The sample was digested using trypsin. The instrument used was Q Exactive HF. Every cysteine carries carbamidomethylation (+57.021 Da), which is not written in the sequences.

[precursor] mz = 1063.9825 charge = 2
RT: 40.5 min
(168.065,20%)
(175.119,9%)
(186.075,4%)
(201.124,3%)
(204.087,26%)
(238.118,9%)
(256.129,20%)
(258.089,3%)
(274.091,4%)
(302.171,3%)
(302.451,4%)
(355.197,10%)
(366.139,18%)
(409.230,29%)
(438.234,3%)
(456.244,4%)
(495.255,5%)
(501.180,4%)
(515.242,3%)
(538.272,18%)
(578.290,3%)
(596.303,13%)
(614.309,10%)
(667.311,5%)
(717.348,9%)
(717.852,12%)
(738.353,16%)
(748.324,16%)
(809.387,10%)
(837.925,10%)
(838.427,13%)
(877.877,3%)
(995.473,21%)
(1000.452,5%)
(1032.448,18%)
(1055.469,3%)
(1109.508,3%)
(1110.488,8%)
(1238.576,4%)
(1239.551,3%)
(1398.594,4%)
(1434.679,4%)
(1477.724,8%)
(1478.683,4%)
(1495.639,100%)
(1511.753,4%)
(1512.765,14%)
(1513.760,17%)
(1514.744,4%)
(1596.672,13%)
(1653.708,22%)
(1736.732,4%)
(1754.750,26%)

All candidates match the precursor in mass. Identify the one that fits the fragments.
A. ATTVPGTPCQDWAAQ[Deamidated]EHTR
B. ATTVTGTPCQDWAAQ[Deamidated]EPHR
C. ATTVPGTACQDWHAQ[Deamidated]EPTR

Answer: B (ATTVTGTPCQDWAAQ[Deamidated]EPHR). Matched fragment ions of the b and y series: 3 for A, 15 for B and 3 for C.

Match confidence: 99%
Peaks accounted for: 175.12 (y1), 409.23 (y3), 538.27 (y4), 667.31 (y5), 738.35 (y6), 809.39 (y7), 995.47 (y8), 1110.49 (y9), 1398.59 (y11), 1495.64 (y12), 748.32 (y12++), 1596.67 (y13), 1653.71 (y14), 1754.75 (y15), 877.88 (y15++), 1736.73 (y15-H2O), 256.13 (b3-H2O), 355.20 (b4-H2O), 456.24 (b5-H2O), 614.31 (b7-H2O), 1000.45 (b10-NH3), 1055.47 (precursor-NH3++), 201.12 (internal TV), 258.09 (internal PC), 302.17 (internal TTV), 501.18 (internal PCQD)